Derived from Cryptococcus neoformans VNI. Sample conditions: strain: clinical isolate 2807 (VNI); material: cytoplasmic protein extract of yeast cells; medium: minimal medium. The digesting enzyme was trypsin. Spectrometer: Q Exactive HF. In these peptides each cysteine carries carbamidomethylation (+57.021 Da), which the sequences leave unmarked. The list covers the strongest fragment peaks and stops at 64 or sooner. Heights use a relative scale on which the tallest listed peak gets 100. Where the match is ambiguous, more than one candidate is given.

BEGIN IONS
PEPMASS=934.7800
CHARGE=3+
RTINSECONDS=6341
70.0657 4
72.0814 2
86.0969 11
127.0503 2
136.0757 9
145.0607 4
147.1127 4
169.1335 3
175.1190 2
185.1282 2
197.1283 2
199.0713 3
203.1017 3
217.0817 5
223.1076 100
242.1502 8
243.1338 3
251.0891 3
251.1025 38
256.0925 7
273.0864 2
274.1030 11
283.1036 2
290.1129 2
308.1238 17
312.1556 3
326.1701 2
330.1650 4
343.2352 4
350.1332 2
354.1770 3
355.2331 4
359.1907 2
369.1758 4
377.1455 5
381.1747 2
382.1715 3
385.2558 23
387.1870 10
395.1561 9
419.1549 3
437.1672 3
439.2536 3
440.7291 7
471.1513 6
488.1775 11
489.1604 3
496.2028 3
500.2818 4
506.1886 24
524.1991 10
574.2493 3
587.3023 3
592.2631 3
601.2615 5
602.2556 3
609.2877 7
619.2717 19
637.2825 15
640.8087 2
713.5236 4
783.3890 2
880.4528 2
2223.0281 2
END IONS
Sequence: SYGSELPVEIYHFPSESPPADDPIR - probable, 90%
Monoisotopic mass: 2801.3184 Da; Precursor error: -0.1 ppm; Matched intensity: 80%; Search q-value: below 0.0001; Protein match: Alpha 1,2-mannosyltransferase (CNAG_00873, J9VP95); Precursor neutral mass: 2801.318 Da
Peak assignments:
70.0657,immonium P
72.0814,immonium V
86.0969,immonium L/I
127.0503,GS-H2O internal
136.0757,immonium Y
145.0607,GS internal
169.1335,PV-CO internal
175.1190,y1
197.1283,PV internal
199.0713,SE-H2O internal
217.0817,SE internal
223.1076,a2
243.1338,EL internal
251.1025,b2
256.0925,GSE-H2O internal
274.1030,GSE internal
290.1129,b3-H2O
308.1238,b3
312.1556,SEL-H2O internal
326.1701,PVE internal
330.1650,SEL internal
377.1455,b4-H2O
381.1747,PPAD internal
385.2558,y3
387.1870,GSEL internal
395.1561,b4
437.1672,YGSE internal
439.2536,ELPV internal
440.7291,y8++
496.2028,a5
500.2818,y4
506.1886,b5-H2O
524.1991,b5
609.2877,a6
619.2717,b6-H2O
637.2825,b6
640.8087,y12++
880.4528,y8